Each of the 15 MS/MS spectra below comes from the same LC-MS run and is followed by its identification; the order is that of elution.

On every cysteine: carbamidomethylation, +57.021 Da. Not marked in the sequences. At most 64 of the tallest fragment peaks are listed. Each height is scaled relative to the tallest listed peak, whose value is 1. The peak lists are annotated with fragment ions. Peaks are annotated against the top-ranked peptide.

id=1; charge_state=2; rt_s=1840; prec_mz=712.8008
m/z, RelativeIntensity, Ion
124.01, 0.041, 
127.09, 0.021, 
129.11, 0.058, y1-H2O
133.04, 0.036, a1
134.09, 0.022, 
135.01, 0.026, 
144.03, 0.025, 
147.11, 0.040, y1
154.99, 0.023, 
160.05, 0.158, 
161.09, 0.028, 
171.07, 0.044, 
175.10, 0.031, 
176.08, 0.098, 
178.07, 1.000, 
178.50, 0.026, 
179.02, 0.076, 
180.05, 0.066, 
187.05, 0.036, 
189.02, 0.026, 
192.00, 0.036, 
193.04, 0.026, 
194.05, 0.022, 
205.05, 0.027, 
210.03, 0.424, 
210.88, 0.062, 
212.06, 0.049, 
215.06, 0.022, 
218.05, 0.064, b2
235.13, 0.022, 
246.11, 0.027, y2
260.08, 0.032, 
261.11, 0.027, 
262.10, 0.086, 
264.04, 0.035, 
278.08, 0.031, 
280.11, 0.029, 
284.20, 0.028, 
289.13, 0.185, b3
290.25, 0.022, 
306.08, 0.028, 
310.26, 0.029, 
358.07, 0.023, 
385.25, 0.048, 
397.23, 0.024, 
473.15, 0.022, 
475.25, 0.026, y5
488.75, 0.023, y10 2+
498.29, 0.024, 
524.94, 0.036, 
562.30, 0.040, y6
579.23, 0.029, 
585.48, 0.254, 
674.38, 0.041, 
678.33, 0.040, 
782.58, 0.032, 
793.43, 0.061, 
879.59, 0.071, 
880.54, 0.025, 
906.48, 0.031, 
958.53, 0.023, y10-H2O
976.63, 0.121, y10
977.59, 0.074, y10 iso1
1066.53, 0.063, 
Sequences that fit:
  CGACPPGYSGDGVK 90%
Stretches of unproven order: C1-G2, P5-Y8, G10-G12

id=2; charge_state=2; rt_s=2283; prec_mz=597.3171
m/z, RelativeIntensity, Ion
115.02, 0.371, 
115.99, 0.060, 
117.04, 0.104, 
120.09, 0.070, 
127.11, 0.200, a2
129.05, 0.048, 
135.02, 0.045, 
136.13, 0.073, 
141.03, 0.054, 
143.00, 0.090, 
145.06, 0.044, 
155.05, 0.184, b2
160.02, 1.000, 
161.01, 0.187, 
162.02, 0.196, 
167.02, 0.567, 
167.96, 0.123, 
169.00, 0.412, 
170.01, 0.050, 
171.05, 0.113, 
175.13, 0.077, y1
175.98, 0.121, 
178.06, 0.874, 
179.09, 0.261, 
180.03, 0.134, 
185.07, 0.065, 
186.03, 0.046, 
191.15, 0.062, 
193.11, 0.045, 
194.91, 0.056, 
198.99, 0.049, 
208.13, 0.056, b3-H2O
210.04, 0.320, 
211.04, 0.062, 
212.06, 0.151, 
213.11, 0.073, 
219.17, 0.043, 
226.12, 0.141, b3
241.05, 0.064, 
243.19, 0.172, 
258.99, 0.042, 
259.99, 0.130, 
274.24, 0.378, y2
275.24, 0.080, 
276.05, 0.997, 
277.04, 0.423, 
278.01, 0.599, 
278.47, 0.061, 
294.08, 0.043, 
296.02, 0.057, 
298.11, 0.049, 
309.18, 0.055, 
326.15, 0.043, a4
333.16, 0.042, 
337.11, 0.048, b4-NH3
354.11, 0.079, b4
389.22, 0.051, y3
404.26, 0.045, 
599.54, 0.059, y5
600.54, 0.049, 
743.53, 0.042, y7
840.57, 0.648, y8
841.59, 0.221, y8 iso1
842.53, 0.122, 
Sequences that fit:
  GPAQPGSPIDVR 90%
Stretches of unproven order: G1-P2, G6-S7, P8-I9

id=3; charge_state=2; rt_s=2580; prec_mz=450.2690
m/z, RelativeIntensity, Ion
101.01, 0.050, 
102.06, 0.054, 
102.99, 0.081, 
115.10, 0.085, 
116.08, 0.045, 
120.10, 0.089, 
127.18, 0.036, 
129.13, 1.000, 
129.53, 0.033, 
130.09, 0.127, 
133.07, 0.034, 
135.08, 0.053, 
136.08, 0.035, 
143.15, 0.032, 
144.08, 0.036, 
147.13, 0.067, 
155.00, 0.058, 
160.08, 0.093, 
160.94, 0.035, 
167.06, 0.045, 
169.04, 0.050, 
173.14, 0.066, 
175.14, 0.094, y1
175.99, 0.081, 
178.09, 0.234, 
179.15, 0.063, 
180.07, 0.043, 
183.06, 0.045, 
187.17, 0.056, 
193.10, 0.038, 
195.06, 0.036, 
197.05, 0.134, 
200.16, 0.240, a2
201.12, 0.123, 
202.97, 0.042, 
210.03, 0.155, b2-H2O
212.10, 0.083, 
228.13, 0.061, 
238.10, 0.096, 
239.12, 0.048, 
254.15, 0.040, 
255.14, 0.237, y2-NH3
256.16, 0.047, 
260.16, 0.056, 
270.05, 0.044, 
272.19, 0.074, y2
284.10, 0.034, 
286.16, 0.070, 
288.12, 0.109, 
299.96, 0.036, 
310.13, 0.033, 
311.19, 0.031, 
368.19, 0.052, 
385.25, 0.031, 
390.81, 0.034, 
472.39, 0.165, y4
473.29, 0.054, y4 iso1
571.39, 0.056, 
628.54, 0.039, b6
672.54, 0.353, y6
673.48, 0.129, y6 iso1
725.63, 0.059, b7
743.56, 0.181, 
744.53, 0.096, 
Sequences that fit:
  KVSLEAPR 95%
Stretches of unproven order: K1-V2, S3-L4, E5-A6

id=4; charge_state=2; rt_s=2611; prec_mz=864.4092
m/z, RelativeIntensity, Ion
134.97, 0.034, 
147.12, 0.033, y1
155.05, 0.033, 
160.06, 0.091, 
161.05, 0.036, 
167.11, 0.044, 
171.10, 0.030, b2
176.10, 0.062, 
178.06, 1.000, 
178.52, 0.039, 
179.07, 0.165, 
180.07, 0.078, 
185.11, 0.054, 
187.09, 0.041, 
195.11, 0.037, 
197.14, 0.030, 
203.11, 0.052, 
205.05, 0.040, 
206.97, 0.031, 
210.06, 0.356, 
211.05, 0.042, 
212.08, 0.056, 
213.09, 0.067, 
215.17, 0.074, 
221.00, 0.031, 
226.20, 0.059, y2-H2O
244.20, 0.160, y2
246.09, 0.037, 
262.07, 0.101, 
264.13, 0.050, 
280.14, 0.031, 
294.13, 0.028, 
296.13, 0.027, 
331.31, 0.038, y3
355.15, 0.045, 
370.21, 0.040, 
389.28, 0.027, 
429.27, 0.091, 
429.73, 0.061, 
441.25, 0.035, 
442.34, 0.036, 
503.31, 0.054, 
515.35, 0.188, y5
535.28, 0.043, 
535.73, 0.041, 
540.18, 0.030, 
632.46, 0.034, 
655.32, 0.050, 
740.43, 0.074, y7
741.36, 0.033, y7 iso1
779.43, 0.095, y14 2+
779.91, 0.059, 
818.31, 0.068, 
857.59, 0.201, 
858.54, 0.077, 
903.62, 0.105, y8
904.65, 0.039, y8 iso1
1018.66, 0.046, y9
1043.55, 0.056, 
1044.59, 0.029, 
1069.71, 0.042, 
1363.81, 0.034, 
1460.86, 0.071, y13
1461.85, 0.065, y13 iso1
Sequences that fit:
  LGPPSEEDYPQPSSPK 90%
Stretches of unproven order: L1-G2, P4-E7, P10-Q11, P12-S13

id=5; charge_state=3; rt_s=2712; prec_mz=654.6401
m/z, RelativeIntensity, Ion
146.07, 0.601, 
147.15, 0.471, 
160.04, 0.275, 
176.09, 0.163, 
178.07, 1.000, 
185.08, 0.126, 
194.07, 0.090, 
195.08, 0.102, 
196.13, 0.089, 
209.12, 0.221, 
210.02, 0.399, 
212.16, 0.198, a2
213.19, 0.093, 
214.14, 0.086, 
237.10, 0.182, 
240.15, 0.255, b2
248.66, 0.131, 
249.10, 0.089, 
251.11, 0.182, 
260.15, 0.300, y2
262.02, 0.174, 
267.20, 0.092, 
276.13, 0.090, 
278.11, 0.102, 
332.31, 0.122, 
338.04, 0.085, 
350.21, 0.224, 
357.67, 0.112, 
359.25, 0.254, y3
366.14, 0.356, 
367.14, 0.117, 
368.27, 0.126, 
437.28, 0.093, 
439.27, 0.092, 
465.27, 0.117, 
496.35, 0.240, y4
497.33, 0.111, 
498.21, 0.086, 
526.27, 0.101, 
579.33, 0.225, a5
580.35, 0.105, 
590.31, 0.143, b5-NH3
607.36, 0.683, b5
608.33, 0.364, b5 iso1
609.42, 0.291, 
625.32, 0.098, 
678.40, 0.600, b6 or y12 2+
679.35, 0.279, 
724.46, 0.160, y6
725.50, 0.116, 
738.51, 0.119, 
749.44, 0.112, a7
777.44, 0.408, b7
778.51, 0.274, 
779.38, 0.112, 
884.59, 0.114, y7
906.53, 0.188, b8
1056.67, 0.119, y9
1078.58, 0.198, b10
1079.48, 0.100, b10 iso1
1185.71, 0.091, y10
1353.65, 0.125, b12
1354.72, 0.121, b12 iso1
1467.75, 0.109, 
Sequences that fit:
  [Gln->pyro-Glu]-QQTEHAVEGDCDIHVLK 99%
Stretches of unproven order: Q1-Q2, T3-H5, A6-V7, G9-D10, L16-K17

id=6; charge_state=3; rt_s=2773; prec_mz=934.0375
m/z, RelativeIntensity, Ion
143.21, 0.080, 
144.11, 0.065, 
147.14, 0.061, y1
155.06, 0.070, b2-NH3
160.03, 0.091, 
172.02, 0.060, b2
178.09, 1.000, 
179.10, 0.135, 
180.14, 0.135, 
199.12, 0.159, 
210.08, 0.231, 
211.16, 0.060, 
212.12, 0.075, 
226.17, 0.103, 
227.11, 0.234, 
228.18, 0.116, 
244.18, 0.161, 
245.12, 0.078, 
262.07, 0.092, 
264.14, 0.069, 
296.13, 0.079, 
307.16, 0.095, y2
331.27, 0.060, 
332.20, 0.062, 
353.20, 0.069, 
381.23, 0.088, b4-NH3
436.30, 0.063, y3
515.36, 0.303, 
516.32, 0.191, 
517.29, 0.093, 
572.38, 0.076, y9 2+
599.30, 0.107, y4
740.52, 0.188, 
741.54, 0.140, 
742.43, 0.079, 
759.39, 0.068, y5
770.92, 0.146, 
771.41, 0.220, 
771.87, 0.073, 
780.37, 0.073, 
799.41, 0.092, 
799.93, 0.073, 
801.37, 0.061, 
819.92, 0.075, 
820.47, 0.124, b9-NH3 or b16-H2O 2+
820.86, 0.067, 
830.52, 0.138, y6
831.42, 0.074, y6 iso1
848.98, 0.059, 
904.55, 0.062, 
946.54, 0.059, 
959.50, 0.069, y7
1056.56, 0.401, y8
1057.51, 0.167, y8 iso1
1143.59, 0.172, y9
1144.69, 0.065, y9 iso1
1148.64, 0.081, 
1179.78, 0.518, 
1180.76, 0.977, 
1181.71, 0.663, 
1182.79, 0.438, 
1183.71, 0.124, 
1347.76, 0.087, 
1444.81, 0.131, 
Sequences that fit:
  GNPEPPASSEM[Oxidation]DDNSLSPEACYECK 90%
Stretches of unproven order: G1-N2, P3-L16

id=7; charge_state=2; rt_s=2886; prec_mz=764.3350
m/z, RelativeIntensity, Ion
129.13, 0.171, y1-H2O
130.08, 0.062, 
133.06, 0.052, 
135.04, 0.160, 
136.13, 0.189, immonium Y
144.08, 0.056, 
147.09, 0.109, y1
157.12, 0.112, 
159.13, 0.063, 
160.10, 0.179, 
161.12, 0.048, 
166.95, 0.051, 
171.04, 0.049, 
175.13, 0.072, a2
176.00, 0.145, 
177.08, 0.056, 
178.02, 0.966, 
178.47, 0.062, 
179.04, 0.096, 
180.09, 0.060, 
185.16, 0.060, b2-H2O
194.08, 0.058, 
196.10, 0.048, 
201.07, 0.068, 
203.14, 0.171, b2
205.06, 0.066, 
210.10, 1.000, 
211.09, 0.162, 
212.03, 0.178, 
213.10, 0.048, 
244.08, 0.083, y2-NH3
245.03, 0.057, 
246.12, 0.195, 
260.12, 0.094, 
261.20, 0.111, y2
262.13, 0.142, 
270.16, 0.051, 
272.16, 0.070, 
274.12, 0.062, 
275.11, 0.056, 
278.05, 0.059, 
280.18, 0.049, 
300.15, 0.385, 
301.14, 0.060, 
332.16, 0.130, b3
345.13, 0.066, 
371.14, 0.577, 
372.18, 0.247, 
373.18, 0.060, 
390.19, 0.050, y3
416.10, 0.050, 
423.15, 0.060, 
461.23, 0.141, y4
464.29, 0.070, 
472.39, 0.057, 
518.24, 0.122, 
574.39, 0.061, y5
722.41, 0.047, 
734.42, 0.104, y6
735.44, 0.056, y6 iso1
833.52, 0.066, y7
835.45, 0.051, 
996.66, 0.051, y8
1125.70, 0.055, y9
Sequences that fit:
  SDEAEYVCIAENK 99%
Stretches of unproven order: S1-D2

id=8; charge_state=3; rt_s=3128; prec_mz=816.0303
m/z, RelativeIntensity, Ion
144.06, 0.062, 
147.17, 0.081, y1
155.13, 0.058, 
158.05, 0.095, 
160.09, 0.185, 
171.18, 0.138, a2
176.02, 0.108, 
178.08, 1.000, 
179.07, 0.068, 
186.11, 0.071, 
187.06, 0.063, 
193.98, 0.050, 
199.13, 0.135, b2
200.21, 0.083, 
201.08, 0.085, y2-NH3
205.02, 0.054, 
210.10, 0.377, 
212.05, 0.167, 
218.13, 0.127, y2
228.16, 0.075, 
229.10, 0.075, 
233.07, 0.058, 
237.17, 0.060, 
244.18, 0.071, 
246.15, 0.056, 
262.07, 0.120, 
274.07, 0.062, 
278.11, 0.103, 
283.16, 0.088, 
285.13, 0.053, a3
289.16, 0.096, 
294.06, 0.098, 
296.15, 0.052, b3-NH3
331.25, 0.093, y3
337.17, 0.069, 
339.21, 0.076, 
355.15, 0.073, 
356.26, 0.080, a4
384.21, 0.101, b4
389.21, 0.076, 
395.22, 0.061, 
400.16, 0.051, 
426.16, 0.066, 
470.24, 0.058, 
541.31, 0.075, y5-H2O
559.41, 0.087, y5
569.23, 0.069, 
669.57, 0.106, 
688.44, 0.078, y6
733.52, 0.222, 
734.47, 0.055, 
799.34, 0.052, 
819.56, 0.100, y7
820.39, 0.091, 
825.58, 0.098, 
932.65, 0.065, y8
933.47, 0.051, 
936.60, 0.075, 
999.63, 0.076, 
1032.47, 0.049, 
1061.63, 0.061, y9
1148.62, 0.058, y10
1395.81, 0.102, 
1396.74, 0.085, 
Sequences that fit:
  TPNAVDGCHVSCSELMENNIAK 99%
Stretches of unproven order: T1-P2, N3-A4, V5-C12

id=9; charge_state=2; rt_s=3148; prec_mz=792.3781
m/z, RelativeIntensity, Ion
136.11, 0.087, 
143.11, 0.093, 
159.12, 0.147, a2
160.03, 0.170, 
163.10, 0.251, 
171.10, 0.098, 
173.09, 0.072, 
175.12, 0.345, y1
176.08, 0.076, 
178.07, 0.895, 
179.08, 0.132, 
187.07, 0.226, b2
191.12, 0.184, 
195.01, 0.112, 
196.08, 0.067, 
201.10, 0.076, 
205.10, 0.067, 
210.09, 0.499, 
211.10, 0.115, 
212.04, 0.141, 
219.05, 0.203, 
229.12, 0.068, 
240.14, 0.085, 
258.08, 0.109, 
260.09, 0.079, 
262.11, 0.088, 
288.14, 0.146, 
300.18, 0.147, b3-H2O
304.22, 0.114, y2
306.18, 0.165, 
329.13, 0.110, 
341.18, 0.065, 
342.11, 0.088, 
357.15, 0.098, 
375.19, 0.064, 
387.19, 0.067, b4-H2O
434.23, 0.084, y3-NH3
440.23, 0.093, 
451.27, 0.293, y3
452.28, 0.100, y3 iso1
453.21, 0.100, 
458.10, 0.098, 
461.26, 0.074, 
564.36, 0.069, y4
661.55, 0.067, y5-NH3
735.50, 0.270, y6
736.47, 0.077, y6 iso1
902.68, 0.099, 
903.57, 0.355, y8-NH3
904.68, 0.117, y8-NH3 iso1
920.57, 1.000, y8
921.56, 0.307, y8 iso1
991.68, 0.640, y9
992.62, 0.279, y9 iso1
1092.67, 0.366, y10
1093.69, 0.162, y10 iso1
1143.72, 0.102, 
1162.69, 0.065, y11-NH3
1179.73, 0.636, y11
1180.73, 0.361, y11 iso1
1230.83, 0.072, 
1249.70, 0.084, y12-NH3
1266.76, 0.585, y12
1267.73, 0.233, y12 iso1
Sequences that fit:
  VSMSSTAQGGNIFER 99%
Stretches of unproven order: V1-S2, Q8-G9, G10-N11

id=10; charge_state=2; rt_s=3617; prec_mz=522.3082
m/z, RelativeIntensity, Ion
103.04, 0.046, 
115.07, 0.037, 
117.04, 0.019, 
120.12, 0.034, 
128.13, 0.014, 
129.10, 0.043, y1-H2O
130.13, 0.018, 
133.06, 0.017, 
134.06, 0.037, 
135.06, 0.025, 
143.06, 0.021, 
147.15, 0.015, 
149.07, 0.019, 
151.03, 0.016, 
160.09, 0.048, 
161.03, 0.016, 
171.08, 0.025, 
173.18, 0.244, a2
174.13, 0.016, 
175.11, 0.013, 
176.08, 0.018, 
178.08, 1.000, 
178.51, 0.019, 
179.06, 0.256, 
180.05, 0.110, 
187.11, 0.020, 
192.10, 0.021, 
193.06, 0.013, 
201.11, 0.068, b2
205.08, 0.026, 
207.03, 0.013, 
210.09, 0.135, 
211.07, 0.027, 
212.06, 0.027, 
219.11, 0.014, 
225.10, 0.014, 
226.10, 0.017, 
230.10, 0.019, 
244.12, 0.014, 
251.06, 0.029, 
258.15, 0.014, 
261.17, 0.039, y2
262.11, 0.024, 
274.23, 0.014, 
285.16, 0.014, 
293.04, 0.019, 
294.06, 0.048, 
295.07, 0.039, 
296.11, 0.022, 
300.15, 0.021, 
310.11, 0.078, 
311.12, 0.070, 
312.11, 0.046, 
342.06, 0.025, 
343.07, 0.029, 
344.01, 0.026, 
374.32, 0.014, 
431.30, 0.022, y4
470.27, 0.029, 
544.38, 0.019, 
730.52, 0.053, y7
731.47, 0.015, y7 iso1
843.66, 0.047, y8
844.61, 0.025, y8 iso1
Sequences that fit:
  TVLGELGINK 90%
Stretches of unproven order: T1-V2, G4-L6, G7-I8, N9-K10

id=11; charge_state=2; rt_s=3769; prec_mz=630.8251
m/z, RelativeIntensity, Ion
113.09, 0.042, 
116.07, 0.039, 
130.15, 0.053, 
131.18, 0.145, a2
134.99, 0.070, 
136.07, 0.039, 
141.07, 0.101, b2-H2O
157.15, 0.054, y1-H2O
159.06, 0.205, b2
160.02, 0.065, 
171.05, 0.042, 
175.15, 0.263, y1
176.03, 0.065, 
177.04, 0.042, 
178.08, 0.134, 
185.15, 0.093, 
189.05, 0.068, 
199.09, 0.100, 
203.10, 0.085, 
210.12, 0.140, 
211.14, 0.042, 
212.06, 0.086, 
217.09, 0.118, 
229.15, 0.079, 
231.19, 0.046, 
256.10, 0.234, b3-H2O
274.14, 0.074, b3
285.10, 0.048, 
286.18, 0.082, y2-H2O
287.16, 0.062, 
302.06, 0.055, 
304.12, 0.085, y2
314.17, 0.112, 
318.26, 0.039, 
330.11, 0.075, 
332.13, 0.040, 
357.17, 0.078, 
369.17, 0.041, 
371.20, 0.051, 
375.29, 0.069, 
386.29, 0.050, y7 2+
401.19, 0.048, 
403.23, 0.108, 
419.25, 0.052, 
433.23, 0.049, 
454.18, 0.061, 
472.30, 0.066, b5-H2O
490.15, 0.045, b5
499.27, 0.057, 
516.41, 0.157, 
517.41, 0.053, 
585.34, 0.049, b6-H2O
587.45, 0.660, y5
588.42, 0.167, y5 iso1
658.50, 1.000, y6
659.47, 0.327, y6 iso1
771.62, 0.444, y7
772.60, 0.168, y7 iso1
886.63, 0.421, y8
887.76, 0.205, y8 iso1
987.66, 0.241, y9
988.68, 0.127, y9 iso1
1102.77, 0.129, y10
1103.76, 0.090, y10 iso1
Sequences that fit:
  ASDTDLAVLAER 99%
Stretches of unproven order: A1-S2, V8-A10

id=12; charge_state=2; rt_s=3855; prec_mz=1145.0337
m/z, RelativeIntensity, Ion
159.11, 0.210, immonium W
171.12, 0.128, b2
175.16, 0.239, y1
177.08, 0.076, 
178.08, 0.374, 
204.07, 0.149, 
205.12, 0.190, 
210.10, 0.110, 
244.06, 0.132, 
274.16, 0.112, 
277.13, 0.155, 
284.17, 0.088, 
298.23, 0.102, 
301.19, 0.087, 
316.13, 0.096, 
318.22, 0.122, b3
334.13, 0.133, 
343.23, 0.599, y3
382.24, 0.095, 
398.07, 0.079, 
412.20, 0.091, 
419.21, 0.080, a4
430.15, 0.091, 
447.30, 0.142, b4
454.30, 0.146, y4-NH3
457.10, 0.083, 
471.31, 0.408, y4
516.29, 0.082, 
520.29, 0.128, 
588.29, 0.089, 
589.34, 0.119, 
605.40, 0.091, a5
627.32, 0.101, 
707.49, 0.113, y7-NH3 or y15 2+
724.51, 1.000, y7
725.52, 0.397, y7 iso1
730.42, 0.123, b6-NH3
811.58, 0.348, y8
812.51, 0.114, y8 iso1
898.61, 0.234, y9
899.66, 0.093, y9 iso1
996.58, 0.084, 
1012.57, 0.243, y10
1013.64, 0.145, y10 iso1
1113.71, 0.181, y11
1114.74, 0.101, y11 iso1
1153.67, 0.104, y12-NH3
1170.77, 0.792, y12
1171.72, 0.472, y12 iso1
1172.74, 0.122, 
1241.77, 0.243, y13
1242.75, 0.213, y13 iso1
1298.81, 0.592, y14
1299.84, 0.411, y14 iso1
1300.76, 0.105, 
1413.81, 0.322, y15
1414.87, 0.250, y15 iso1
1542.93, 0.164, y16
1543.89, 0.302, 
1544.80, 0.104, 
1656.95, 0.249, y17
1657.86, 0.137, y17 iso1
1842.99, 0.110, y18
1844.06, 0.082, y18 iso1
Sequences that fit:
  IGFEWNEDGAGTNSSPGVQPAR 99%
Stretches of unproven order: I1-G2, P16-V18, P20-A21

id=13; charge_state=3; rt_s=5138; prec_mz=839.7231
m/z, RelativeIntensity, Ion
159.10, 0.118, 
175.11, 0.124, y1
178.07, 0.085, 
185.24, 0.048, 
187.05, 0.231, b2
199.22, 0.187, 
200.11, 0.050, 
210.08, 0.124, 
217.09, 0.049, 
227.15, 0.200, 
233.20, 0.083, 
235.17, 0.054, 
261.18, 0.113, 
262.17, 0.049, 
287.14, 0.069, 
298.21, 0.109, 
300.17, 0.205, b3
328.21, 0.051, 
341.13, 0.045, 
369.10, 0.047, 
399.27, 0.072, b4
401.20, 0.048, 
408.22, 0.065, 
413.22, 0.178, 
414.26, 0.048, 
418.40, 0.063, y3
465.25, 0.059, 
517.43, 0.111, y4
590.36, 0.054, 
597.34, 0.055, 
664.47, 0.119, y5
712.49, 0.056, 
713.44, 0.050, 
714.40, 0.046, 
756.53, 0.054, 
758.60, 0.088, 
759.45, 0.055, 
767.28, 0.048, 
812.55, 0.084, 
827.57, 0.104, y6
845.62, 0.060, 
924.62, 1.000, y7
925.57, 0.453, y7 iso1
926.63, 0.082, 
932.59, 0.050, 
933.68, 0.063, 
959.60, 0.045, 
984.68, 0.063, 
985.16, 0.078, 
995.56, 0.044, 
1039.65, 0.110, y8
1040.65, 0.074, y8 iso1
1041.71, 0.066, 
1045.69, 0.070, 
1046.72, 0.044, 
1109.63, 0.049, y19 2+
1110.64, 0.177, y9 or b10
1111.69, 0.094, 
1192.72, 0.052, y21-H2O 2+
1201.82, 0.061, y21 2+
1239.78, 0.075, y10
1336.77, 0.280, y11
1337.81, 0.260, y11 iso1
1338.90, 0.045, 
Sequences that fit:
  DALVDFSAQYAPEADPYFVQDR 99%
Stretches of unproven order: D5-A11, E13-A14, Q20-D21

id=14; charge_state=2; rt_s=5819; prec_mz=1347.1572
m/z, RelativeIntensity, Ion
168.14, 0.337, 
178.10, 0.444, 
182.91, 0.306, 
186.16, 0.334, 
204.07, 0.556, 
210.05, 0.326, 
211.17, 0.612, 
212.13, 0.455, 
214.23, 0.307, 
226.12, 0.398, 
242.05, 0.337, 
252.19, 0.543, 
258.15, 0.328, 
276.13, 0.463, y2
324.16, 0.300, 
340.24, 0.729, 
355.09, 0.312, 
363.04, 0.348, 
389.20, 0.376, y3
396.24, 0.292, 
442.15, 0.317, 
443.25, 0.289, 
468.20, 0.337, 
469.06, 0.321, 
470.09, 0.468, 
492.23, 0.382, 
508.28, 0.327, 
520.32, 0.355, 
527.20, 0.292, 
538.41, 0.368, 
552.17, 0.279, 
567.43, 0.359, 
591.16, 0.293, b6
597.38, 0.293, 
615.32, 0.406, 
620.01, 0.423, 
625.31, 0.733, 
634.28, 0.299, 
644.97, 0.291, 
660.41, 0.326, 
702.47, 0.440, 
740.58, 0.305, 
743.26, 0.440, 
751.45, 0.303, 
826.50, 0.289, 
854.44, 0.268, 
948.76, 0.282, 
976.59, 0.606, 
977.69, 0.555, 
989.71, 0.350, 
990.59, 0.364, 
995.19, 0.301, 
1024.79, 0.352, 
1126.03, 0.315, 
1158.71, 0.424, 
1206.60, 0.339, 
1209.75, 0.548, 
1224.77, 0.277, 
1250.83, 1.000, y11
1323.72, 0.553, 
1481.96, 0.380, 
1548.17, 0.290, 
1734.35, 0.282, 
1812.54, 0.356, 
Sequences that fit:
  SSSLSEPLEESSPIAAIFDTENLEK 90%
Stretches of unproven order: S1-E6, P7-I14, A15-N22, E24-K25

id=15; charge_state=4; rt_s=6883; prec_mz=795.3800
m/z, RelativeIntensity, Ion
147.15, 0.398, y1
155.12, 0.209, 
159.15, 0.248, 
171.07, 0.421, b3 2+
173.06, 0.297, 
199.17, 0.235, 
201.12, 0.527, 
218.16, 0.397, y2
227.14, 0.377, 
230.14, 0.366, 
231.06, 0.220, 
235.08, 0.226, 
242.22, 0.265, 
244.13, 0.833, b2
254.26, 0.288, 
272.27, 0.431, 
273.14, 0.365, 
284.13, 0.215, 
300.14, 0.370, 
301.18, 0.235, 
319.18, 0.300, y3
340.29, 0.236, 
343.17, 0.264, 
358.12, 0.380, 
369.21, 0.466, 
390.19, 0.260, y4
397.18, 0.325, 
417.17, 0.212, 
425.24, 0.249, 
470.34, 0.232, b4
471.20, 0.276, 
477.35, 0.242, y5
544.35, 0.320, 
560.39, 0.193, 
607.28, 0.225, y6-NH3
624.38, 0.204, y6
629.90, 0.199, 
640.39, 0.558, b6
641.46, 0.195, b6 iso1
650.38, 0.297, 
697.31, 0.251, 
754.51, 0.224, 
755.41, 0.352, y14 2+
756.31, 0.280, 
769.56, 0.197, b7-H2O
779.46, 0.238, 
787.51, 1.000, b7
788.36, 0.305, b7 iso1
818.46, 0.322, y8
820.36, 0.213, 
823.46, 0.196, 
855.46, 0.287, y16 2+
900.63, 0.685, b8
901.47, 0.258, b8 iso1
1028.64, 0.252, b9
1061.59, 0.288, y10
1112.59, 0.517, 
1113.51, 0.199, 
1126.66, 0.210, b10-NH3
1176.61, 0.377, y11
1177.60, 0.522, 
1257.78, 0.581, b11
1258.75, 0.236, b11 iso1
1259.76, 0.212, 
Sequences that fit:
  KDPEGLFLQDNIVAEFSVDENGHM[Oxidation]SATAK 99%
Stretches of unproven order: K1-D2, G5-L6, D10-N11, I12-V13, A14-E15, F16-V18, E20-N21, G22-H23

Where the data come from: The proteins underwent trypsin digestion. The fragments were produced by HCD. MS2 resolution: low (0.5 m/z tolerance).